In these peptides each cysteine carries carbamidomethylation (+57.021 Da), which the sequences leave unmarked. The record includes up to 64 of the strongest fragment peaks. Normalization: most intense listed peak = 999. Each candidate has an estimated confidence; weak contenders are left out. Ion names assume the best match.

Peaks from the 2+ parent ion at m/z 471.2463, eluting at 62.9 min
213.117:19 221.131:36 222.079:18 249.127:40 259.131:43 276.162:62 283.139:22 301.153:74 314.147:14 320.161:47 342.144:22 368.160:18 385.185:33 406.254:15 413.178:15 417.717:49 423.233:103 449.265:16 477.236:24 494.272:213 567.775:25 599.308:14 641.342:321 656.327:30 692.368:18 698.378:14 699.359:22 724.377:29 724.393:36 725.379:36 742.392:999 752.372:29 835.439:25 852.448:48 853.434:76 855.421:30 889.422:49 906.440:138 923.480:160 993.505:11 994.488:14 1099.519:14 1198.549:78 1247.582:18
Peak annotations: y2 +TR = 276.162, y3 +F = 423.233, y4 +A = 494.272, y5 +F = 641.342, y6 +T = 742.392, b3 +AQT = 301.153, y6-18 = 724.377, y7-18 = 852.448, y7-17 = 853.434, b3-18 = 283.139, int. TFA = 320.161
Proposed peptide: AQTFAFTR, near certain
Modifications: none; Theoretical neutral mass: 940.4767 Da; Share of listed intensity explained: 64%; Bond coverage: 5 of 7; Measured neutral mass: 940.478 Da; Order not shown by the fragments: A1-Q2, T7-R8

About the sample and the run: Organism: Xenopus laevis. The study asks which chromatin-bound and nuclear proteins interact with Polo-like kinase 1 during unperturbed DNA replication in Xenopus egg extracts. Sperm nuclei replicated in extract for 15 or 60 minutes were cross-linked, their chromatin was sheared, and it was immunoprecipitated with anti-Plk1 or pre-immune control serum before shotgun proteomics. Sample details: material: chromatin immunoprecipitate from sperm nuclei replicated in egg extract; extract: formaldehyde cross-linked chromatin immunoprecipitation, in-gel tryptic digest. Digestion enzyme: trypsin. The mass spectrometer used for acquisition was TripleTOF 4600.